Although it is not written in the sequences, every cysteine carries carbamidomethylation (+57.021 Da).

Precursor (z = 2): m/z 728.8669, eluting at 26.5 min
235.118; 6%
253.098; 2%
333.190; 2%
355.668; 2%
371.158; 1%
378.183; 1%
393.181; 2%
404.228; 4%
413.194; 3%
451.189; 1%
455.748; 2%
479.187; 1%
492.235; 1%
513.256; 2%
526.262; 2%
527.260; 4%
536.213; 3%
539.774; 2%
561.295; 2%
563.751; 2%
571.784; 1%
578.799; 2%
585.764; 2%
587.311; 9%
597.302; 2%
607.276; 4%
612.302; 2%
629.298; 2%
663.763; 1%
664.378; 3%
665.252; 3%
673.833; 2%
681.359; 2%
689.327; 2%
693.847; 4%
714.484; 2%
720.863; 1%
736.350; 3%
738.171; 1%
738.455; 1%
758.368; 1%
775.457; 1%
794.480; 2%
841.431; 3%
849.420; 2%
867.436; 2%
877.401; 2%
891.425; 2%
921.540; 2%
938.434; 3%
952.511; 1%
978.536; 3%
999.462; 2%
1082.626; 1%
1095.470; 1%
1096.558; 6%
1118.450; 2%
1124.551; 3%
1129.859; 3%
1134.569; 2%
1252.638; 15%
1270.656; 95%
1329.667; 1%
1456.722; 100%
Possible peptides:
#1 ADPHDEKFIAWK: secure, 99%
Molecular formula: C68H97N17O19; Calculated monoisotopic mass: 1455.7147 Da; From protein: GTP pyrophosphokinase (SAMN05444388_10639, A0A1M5PTW2); Location: 283-294; Measured neutral mass: 1455.719 Da
Fragment assignments: int(PH) (235.118) | y2 (333.190) | y3 (404.228) | int(PHDE) (479.187) | b9^2 (527.260) | b5 (536.213) | y9-NH3^2 (578.799) | y9^2 (587.311) | y5 (664.378) | b6 (665.252) | y6-NH3 (775.457) | b10 (1124.551) | y10-H2O (1252.638) | y10 (1270.656) | p (1456.722)

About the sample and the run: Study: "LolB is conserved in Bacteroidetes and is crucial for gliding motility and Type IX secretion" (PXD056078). Organism: Flavobacterium johnsoniae. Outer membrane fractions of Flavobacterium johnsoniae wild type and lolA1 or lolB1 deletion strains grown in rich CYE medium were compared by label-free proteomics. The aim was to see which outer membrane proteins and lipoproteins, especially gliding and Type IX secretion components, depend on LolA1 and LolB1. Proteins were proteolysed with trypsin. Note that the instrument was timsTOF Pro.